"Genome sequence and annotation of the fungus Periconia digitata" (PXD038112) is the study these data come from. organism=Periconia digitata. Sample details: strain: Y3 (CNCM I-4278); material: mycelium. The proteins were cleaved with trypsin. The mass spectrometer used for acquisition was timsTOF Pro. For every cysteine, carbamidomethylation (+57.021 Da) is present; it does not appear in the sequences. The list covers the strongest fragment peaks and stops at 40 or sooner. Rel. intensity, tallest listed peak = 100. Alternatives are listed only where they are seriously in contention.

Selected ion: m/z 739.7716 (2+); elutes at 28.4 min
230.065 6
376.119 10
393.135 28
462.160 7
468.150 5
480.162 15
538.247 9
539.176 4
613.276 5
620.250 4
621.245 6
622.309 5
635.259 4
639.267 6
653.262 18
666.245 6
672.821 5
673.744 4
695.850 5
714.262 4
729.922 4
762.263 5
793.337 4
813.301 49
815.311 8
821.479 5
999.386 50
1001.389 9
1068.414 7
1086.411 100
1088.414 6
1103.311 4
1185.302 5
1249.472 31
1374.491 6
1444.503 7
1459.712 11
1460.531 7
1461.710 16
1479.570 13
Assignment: NDYSWCDFEDK - 0.99
PTMs: only the fixed ones | Molecular formula: C64H83N15O24S | Theoretical neutral mass: 1477.5456 Da | Mass error: -11.5 ppm | Matched intensity: 57% | Bonds covered: 5 of 10 | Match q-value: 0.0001 | From protein: 1,3-beta-glucanosyltransferase (PDIGIT_LOCUS2756, A0A9W4U6I7) | Taxon: Periconia digitata | Neutral mass: 1477.529 Da | Peptide ends: one end was not made by the enzyme | Residues the ladder does not order: N1-D2, C6-D7, F8-K11
Fragment annotation:
y4 538.247
y6 813.301
y7 999.386
y8 1086.411
y9 1249.472
b3 393.135
b5 666.245
y5-H2O 635.259
y10-H2O 2+ 673.744
b4-H2O 462.160